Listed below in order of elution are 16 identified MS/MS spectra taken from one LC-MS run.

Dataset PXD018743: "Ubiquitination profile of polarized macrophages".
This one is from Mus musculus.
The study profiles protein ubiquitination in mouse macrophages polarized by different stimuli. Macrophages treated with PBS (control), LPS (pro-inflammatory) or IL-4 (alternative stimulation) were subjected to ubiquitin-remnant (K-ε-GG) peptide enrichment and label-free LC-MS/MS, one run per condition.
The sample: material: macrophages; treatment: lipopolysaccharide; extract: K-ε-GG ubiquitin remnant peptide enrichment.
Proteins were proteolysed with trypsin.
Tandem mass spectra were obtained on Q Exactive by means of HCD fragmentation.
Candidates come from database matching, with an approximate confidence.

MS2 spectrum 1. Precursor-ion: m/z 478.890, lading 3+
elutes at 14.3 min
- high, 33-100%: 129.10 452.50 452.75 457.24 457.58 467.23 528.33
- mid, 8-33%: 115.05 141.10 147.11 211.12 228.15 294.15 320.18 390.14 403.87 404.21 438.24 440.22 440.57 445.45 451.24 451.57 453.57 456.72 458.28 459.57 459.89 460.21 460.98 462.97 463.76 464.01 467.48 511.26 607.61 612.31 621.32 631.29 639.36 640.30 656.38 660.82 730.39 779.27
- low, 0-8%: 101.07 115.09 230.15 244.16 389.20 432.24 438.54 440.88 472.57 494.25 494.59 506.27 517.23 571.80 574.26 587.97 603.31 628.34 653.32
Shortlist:
  K[GG]C[Carbamidomethyl]NM[Oxidation]DQAGRPK (fairly high)
Chemical formula: C55H95N21O20S2
Monoisotopic mass: 1433.6504 Da
Protein's organism: Mus musculus
Peak assignments: y_1-H2O at 129.10, y_5 at 528.33, y_6-NH3^2 at 320.18, y_6-NH3 at 639.36, b_5^2 at 390.14, y_1 at 147.11, y_6 at 656.38, b_5 at 779.27, y_2 at 244.16, b_3 at 517.23, imm(Q) at 101.07

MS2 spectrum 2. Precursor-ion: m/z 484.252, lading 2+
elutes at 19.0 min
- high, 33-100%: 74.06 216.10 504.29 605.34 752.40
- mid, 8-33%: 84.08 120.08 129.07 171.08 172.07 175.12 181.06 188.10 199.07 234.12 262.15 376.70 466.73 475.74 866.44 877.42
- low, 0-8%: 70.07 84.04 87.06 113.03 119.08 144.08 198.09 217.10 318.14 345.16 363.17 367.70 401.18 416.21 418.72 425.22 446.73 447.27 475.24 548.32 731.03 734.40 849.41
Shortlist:
  TNFTK[GG]SR (high)
Chemical formula: C40H66N14O14
Monoisotopic mass: 966.4883 Da
Protein's organism: Mus musculus
Peak assignments: y_5 at 752.40, b_2 at 216.10, y_4 at 605.34, a_1 at 74.06, y_3 at 504.29, y_2 at 262.15, imm(F) at 120.08, b_2-NH3 at 199.07, y_5^2 at 376.70, y_1 at 175.12, a_2 at 188.10, y_6 at 866.44, precursor-NH3^2 at 475.74, b_2-H2O at 198.09, imm(N) at 87.06, b_3 at 363.17, y_5-H2O^2 at 367.70, precursor-H2O^2 at 475.24, y_5-H2O at 734.40, b_3-H2O at 345.16, y_6-NH3^2 at 425.22

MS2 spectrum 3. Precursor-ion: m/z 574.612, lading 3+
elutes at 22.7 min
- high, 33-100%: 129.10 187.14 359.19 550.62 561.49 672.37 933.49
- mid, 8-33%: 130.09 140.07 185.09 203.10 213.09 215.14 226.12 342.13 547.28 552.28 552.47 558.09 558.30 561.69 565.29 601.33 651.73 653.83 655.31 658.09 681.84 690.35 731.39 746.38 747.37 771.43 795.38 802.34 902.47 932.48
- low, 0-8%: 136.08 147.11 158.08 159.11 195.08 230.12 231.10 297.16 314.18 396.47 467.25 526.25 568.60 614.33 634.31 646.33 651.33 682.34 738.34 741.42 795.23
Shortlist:
  ETEAK[GG]M[Oxidation]MVANKPDK (fairly high)
Chemical formula: C70H120N20O26S2
Monoisotopic mass: 1720.8124 Da
Protein's organism: Mus musculus
Peak assignments: y_6 at 672.37, y_3 at 359.19, y_1-H2O at 129.10, b_2-H2O at 213.09, y_7 at 771.43, y_11^2 at 681.84, y_5 at 601.33, y_1-NH3 at 130.09, b_3-H2O at 342.13, b_6-H2O at 802.34, b_5-H2O at 655.31, y_8 at 902.47, a_2 at 203.10, y_12^2 at 746.38, b_2 at 231.10, y_1 at 147.11, precursor-H2O^3 at 568.60, int. ANK at 314.18, y_10-CH4SO^2 at 614.33, y_10^2 at 646.33

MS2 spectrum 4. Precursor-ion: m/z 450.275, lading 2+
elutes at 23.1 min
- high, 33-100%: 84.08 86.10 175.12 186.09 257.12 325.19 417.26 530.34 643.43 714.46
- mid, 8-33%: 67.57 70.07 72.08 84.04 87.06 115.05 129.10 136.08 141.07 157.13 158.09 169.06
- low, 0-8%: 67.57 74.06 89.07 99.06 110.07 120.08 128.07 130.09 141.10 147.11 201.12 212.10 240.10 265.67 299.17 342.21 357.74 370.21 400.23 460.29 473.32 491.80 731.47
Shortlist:
  ANALIK[GG]R (high)
Chemical formula: C38H70N14O11
Monoisotopic mass: 898.5348 Da
Peak assignments: y_3 at 530.34, b_2 at 186.09, y_5 at 714.46, b_3 at 257.12, y_4 at 643.43, imm(L/I) at 86.10, y_2 at 417.26, y_1 at 175.12, b_2-NH3 at 169.06, a_2 at 158.09, imm(N) at 87.06, y_2-NH3 at 400.23, b_3-NH3 at 240.10, b_4 at 370.21, y_5^2 at 357.74, int. NAL at 299.17, a_4 at 342.21

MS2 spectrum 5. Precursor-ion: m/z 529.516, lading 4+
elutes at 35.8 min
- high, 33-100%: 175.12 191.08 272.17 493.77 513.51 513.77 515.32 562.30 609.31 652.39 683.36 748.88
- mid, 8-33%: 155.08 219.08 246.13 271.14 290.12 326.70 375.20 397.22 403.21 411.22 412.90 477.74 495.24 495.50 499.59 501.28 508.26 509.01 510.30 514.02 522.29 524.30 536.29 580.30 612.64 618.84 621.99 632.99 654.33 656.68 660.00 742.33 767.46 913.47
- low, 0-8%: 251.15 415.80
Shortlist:
  M[Oxidation]AASK[GG]MELHALSTGREPR (high)
Chemical formula: C86H147N29O29S2
Monoisotopic mass: 2114.0361 Da
Protein's organism: Mus musculus
Peak assignments: y_2 at 272.17, y_13^2 at 748.88, precursor-CH4SO^4 at 513.51, y_9^2 at 493.77, a_2 at 191.08, precursor-CH4SO^4 13C at 513.77, y_10^2 at 562.30, y_15^3 at 609.31, y_1 at 175.12, y_12^2 at 683.36, y_11^2 at 618.84, b_2 at 219.08, y_14^3 at 580.30, y_13^3 at 499.59, y_16^3 at 632.99, y_11^3 at 412.90, y_10^3 at 375.20, y_17^3 at 656.68, y_15^2 at 913.47, b_2-CH4SO at 155.08, b_3 at 290.12, int. LH at 251.15

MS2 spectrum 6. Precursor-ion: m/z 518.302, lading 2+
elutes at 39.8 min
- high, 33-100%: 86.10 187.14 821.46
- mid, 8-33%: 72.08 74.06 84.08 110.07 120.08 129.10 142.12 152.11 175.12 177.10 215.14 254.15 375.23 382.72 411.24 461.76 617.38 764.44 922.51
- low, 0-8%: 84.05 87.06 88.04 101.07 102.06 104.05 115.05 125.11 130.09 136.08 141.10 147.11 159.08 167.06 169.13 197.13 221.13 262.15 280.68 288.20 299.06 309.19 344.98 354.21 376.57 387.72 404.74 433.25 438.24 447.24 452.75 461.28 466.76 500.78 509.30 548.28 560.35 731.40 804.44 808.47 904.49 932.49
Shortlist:
  LTGFK[GG]SLR (high)
Chemical formula: C46H78N14O13
Monoisotopic mass: 1034.5873 Da
Protein's organism: Mus musculus
Peak assignments: imm(L/I) at 86.10, y_6 at 821.46, a_2 at 187.14, y_7 at 922.51, b_2 at 215.14, y_4 at 617.38, y_7^2 at 461.76, y_1 at 175.12, y_3 at 375.23, y_5^2 at 382.72, imm(F) at 120.08, y_5 at 764.44, y_6^2 at 411.24, imm(T) at 74.06, b_3-H2O at 254.15, b_2-H2O at 197.13, y_7-H2O^2 at 452.75, precursor-H2O^2 at 509.30, y_2 at 288.20, int. TG at 159.08, y_4^2 at 309.19, y_6-NH3 at 804.44, int. GFK[GG] at 447.24, y_7-H2O at 904.49

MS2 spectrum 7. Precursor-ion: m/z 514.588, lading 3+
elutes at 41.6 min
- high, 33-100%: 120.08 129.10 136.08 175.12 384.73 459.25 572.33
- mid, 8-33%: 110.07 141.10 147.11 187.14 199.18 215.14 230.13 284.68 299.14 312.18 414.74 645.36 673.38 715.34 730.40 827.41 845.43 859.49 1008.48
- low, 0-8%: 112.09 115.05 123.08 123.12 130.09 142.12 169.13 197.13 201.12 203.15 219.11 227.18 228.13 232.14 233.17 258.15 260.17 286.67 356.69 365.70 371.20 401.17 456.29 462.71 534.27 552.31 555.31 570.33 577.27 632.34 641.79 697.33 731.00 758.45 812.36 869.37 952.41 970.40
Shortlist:
  K[GG]QYYDGTIFHR (high)
Chemical formula: C70H100N20O20
Monoisotopic mass: 1540.7423 Da
Protein's organism: Mus musculus
Peak assignments: y_3 at 459.25, imm(Y) at 136.08, y_1 at 175.12, imm(F) at 120.08, y_4 at 572.33, int. TI-CO at 187.14, y_2 at 312.18, y_7 at 845.43, imm(H) at 110.07, y_6 at 730.40, int. TI at 215.14, y_8 at 1008.48, y_7-H2O at 827.41, y_3^2 at 230.13, y_5 at 673.38, b_2 at 371.20, b_3 at 534.27, y_4^2 at 286.67, b_7-H2O at 952.41, int. TI-H2O at 197.13, b_6 at 869.37, b_4 at 697.33, b_5 at 812.36, imm(R-NH3) at 112.09, y_6-H2O^2 at 356.69, y_4-NH3 at 555.31, y_9-H2O^2 at 577.27, y_10-NH3^2 at 641.79, y_6^2 at 365.70

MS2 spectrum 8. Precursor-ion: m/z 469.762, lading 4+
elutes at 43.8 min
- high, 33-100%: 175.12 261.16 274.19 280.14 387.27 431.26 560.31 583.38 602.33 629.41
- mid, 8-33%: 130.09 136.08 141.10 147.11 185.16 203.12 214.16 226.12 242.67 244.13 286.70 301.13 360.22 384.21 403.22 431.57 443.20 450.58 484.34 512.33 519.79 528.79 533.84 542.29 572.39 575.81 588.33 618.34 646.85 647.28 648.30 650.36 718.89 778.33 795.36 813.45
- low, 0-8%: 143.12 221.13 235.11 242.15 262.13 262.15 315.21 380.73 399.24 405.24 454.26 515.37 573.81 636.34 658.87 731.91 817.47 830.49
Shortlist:
  RK[GG]IATEKDFLEAVNK (fairly high)
Chemical formula: C82H138N24O26
Monoisotopic mass: 1875.0214 Da
Protein's organism: Mus musculus
Peak assignments: y_2 at 261.16, b_9^2 at 602.33, y_5 at 560.31, y_4 at 431.26, b_8^2 at 528.79, y_3 at 360.22, y_1 at 147.11, b_10-NH3^2 at 650.36, b_8-H2O^2 at 519.79, y_5-H2O at 542.29, b_6 at 813.45, y_1-NH3 at 130.09, y_2-NH3 at 244.13, a_3 at 484.34, b_3 at 512.33, b_10^2 at 658.87, b_2 at 399.24

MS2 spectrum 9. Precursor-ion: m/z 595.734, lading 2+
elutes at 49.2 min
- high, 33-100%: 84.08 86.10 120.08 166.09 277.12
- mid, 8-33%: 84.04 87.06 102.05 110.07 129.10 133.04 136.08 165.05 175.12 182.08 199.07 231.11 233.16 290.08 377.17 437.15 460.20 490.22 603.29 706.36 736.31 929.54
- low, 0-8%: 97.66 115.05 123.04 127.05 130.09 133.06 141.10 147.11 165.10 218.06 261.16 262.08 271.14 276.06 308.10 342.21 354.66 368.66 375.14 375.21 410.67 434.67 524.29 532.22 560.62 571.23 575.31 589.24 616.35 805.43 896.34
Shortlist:
  C[Carbamidomethyl]GK[GG]EFC[Carbamidomethyl]EF (high)
Chemical formula: C50H71N13O17S2
Monoisotopic mass: 1189.4532 Da
Protein's organism: Mus musculus
Peak assignments: imm(F) at 120.08, y_1 at 166.09, y_2-H2O at 277.12, a_1 at 133.04, imm(E) at 102.05, b_3 at 460.20, imm(E-H2O) at 84.04, b_5 at 736.31, y_3-H2O at 437.15, b_4 at 589.24, b_6 at 896.34, b_5^2 at 368.66, b_2 at 218.06, b_4-H2O at 571.23

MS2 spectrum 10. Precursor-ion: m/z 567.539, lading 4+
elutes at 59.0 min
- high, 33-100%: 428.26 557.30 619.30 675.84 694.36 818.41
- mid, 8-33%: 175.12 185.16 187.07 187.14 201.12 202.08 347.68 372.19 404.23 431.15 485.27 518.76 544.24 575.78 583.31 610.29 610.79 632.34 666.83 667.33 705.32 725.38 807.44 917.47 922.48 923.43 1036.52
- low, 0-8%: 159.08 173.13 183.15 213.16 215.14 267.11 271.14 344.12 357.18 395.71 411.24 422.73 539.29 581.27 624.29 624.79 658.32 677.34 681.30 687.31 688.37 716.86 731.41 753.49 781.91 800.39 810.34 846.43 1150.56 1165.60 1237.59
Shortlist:
  ADFK[GG]ELVLSNNDLHEPGVR (high)
Chemical formula: C98H155N29O33
Monoisotopic mass: 2266.1342 Da
Protein's organism: Mus musculus
Peak assignments: y_4 at 428.26, y_11^2 at 619.30, y_12^2 at 675.84, y_6 at 694.36, b_6 at 818.41, y_5 at 557.30, y_10^2 at 575.78, b_5 at 705.32, b_7 at 917.47, y_1 at 175.12, y_7 at 807.44, y_11-NH3^2 at 610.79, y_9^2 at 518.76, int. LV-CO at 185.16, int. SNND at 431.15, int. K[GG]EL at 485.27, y_13^2 at 725.38, y_12-NH3^2 at 667.33, b_2 at 187.07, y_8 at 922.48, y_12-H2O^2 at 666.83, int. FK[GG]EL at 632.34, y_6^2 at 347.68, y_11-H2O^2 at 610.29, int. K[GG]E at 372.19, y_7^2 at 404.23, int. LS at 201.12, int. SN at 202.08, y_9 at 1036.52, a_2 at 159.08, int. LS-CO at 173.13, y_11 at 1237.59, int. LV at 213.16, int. HE at 267.11, int. NND at 344.12, y_7-NH3^2 at 395.71, y_6-NH3 at 677.34, y_10 at 1150.56, y_4-NH3 at 411.24, b_6-H2O at 800.39, y_13-NH3^2 at 716.86, y_14^2 at 781.91, y_5-H2O at 539.29, b_5-H2O at 687.31, y_15^2 at 846.43

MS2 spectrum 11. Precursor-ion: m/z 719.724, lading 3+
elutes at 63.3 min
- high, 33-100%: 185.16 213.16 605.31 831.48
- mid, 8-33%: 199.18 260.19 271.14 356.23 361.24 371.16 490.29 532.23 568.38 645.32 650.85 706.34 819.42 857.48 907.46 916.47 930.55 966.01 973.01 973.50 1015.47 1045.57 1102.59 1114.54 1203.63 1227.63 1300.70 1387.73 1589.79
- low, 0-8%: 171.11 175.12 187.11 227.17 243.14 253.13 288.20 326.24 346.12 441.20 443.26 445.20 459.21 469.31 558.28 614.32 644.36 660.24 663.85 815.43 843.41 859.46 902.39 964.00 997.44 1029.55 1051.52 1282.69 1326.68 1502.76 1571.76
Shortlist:
  VLLK[GG]SDSPTGDVLLDETLK (high)
Chemical formula: C94H161N23O34
Monoisotopic mass: 2156.1576 Da
Protein's organism: Mus musculus
Peak assignments: a_2 at 185.16, y_7 at 831.48, b_2 at 213.16, y_5 at 605.31, b_11 at 1227.63, y_10 at 1102.59, y_12 at 1300.70, y_15 at 1589.79, y_9 at 1045.57, y_8 at 930.55, b_7 at 857.48, int. PTGD at 371.16, y_4 at 490.29, int. LL-CO at 199.18, y_11 at 1203.63, y_12^2 at 650.85, int. LK[GG] at 356.23, y_3 at 361.24, y_17^2 at 973.01, b_4 at 568.38, int. K[GG]SDS at 532.23, y_2 at 260.19, y_16^2 at 916.47, y_13 at 1387.73, y_16-H2O^2 at 907.46, y_17-H2O^2 at 964.00, b_3 at 326.24, y_18^2 at 1029.55, int. LL at 227.17, b_12^2 at 663.85, int. DET at 346.12, int. LLK[GG] at 469.31, b_11^2 at 614.32, b_12 at 1326.68, int. LDET at 459.21, int. LK[GG]S at 443.26, y_15-H2O at 1571.76, y_12-H2O at 1282.69, int. K[GG]SD at 445.20, y_14 at 1502.76

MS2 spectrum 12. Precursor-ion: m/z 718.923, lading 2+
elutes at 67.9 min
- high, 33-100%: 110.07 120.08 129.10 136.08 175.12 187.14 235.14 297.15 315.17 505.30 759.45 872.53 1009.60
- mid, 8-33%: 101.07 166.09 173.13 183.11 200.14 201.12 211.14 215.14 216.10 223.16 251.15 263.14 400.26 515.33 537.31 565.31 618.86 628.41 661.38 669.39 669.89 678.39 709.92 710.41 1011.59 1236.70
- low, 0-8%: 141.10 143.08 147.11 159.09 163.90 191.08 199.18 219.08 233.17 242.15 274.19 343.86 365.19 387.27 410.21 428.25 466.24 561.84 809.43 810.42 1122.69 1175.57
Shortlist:
  VTNLHLMLQLVR (high)
Chemical formula: C64H113N19O16S
Monoisotopic mass: 1435.8333 Da
Protein's organism: Mus musculus
Peak assignments: y_7 at 872.53, y_8 at 1009.60, y_6 at 759.45, imm(H) at 110.07, y_8^2 at 505.30, b_3 at 315.17, y_1 at 175.12, b_3-H2O at 297.15, b_5 at 565.31, a_5 at 537.31, y_5 at 628.41, int. LH at 251.15, y_11^2 13C at 669.89, int. LH-CO at 223.16, precursor-NH3^2 at 710.41, imm(Q) at 101.07, a_2 at 173.13, int. TN at 216.10, b_2 at 201.12, y_10^2 at 618.86, y_11^2 at 669.39, y_4 at 515.33, b_2-H2O at 183.11, b_6 at 678.39, precursor-H2O^2 at 709.92, a_4 at 400.26, y_9 at 1122.69, y_3 at 387.27, int. LQ at 242.15, b_4 at 428.25, y_2 at 274.19, b_7 at 809.43, y_9^2 at 561.84, int. NLH at 365.19, int. TNLH at 466.24

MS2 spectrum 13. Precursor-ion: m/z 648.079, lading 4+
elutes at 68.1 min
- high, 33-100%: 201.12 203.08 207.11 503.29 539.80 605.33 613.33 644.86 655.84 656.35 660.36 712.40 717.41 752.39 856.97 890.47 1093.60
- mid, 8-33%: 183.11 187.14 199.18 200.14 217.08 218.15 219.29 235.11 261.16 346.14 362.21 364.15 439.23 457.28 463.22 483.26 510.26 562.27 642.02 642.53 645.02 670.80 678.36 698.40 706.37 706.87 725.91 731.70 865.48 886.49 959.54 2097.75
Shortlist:
  FSEVQGTENFIQHNLQTLK[GG]NK (fairly high)
Chemical formula: C113H177N33O37
Monoisotopic mass: 2588.2983 Da
Protein's organism: Mus musculus
Peak assignments: y_10-H2O^2 at 660.36, a_2 at 207.11, y_5 at 717.41, y_9^2 at 605.33, y_3 at 503.29, b_3-H2O at 346.14, b_3 at 364.15, y_2 at 261.16, y_11^2 at 725.91, b_2 at 235.11, b_4 at 463.22, int. TLK[GG] at 457.28

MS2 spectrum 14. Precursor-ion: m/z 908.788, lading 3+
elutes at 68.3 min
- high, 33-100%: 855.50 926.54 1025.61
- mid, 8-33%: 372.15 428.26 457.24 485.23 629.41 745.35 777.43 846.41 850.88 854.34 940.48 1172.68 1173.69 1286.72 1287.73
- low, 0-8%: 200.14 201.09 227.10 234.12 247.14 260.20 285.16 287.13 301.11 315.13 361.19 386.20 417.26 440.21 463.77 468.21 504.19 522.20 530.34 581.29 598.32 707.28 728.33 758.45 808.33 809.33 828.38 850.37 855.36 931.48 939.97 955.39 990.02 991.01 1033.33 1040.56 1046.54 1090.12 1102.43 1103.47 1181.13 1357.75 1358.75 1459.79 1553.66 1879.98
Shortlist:
  AENGLLM[Oxidation]TPC[Carbamidomethyl]YTANFVAPEVLK[GG]R (high)
Chemical formula: C119H190N32O37S2
Monoisotopic mass: 2723.3411 Da
Peak assignments: y_6 at 855.50, y_7 at 926.54, y_8 at 1025.61, y_6^2 at 428.26, y_10 13C at 1287.73, b_5 at 485.23, y_10 at 1286.72, y_9 13C at 1173.69, y_4 at 629.41, y_9 at 1172.68, a_5 at 457.24, b_7 at 745.35, b_4 at 372.15, b_8 at 846.41, int. ENG at 301.11, int. NFV at 361.19, b_5-NH3 at 468.21, y_3 at 530.34, int. PC[Carbamidomethyl]YTAN at 707.28, y_5 at 758.45, int. NGL at 285.16, y_7^2 at 463.77, b_7-NH3 at 728.33, y_11 13C at 1358.75, y_2 at 417.26, b_8-H2O at 828.38, int. PE at 227.10, y_15^2 at 939.97, y_11 at 1357.75, b_2 at 201.09, int. FV at 247.14, b_6 at 598.32, b_10 at 1103.47, int. TPC[Carbamidomethyl]Y at 522.20, b_6-NH3 at 581.29, b_3 at 315.13, a_3 at 287.13, y_15-NH3^2 at 931.48

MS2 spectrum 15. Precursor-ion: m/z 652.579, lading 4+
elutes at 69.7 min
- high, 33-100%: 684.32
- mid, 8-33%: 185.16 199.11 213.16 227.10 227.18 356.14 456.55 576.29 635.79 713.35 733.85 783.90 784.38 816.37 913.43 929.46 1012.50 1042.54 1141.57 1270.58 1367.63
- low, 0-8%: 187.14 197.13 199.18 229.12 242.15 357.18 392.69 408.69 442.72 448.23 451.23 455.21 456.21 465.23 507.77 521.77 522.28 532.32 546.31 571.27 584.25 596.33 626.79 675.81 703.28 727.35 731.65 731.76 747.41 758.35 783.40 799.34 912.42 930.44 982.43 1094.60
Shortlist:
  GK[GG]NC[Carbamidomethyl]ELLLVVPEEVEAHQSWR (high)
Chemical formula: C113H179N33O36S
Monoisotopic mass: 2606.2911 Da
Protein's organism: Mus musculus
Peak assignments: y_11^2 at 684.32, b_7 at 929.46, y_7 at 913.43, y_6 at 784.38, b_6 at 816.37, y_11^3 at 456.55, b_8 at 1042.54, y_12^2 at 733.85, y_8 at 1012.50, y_11 at 1367.63, int. PEE at 356.14, y_5 at 713.35, int. PE at 227.10, y_4 at 576.29, int. LV-CO at 185.16, int. LV at 213.16, y_10^2 at 635.79, int. PE-CO at 199.11, int. LL at 227.18, y_10 at 1270.58, int. VPEE at 455.21, y_9^2 at 571.27, y_3 at 448.23, b_8^2 at 521.77, b_7^2 at 465.23, y_11-NH3^2 at 675.81, int. LL-CO at 199.18, b_5 at 703.28, y_13^2 at 783.40, b_6-NH3 at 799.34, int. PEEVE at 584.25, y_10-H2O^2 at 626.79, b_7-NH3 at 912.42, int. EV at 229.12, y_6^2 at 392.69, y_5^2 at 357.18, int. VP at 197.13, b_6^2 at 408.69

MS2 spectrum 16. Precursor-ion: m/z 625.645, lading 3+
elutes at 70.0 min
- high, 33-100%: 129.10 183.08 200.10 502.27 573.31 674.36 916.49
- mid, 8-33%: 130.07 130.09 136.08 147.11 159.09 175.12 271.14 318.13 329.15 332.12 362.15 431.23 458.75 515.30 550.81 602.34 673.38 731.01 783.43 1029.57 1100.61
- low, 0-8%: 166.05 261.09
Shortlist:
  AQEWMEALK[GG]TAANAAR (high)
Chemical formula: C79H127N25O26S
Monoisotopic mass: 1873.9105 Da
Protein's organism: Mus musculus
Peak assignments: y_7 at 674.36, b_2 at 200.10, y_5 at 502.27, y_6 at 573.31, y_8 at 916.49, b_2-NH3 at 183.08, y_9 at 1029.57, y_10 at 1100.61, y_1 at 175.12, y_10^2 at 550.81, y_4 at 431.23, b_3 at 329.15, int. MEA at 332.12, y_9^2 at 515.30, y_8^2 at 458.75, imm(W) at 159.09, int. WM at 318.13, int. ME at 261.09